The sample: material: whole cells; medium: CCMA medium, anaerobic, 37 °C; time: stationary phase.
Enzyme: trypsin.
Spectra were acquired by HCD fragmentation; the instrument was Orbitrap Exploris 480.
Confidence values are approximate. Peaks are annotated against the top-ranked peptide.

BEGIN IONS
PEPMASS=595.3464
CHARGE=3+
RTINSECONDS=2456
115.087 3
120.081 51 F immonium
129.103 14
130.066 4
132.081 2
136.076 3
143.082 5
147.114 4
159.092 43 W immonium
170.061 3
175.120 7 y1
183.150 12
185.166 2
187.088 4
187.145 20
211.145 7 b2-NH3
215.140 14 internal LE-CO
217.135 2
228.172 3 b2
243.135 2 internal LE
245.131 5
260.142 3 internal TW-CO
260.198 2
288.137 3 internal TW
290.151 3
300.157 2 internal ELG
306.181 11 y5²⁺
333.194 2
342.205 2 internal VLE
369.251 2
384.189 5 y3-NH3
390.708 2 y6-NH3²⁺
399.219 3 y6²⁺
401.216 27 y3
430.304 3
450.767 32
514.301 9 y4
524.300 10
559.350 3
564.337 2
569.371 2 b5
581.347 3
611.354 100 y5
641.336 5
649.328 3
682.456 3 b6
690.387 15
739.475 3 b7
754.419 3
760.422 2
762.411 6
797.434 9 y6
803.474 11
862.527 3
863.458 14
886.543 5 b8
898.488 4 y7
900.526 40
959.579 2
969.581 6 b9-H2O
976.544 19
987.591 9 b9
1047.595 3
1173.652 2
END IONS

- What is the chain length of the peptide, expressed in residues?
  It contains 15 residues.

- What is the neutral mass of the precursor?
  Neutral mass = 3 × (m/z − 1.00728) = 1783.017 Da.

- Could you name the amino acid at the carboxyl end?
  The residue is arginine (R).

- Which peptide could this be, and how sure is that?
  VKVLELGFTWPLPER
Probability: 99%
Looks chimeric with: AAFPLMEGLIK (2+, m/z 595.34): b2 143.08, y1 147.11, y2 260.20, b3 290.15, y4 430.30, y5 559.35, y6 690.39, y7 803.47, y8 900.53, y9 1047.60